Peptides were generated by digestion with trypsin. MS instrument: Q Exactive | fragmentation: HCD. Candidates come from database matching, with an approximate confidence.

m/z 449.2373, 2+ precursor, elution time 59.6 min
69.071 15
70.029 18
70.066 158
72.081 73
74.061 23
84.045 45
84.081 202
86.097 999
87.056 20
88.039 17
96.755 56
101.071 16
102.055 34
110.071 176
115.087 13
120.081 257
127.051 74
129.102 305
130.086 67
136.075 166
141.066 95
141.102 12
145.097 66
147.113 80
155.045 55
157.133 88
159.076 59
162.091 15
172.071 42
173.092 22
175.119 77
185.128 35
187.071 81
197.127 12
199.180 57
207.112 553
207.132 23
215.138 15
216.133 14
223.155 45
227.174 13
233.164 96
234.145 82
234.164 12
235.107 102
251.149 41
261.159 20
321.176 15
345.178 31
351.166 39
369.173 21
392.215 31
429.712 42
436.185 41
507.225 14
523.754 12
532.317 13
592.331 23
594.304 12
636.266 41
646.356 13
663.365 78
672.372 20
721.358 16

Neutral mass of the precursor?
With 1.00728 as the proton mass, (m/z − 1.00728) × 2 = 896.460 Da.

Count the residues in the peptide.
Number of residues: 9.

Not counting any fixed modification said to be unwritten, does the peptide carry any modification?
The answer is no.

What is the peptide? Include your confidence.
  SFATVASSK, 99%

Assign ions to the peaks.
72.081: immonium V; 74.061: immonium T; 84.081: immonium K-NH3; 120.081: immonium F; 129.102: y1-H2O; 130.086: y1-NH3; 147.113: y1; 207.112: a2; 216.133: y2-H2O; 234.145: y2; 235.107: b2; 321.176: y3; 345.178: internal-VASS; 392.215: y4; 592.331: y6; 663.365: y7

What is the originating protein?
Amidohydrolase 3 domain-containing protein (TRIADDRAFT_62053, B3SCP8, Trichoplax adhaerens), residues 276 to 284 (not unique: other genes encoding it, 1).

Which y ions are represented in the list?
y1, y2, y3, y4, y6 and y7.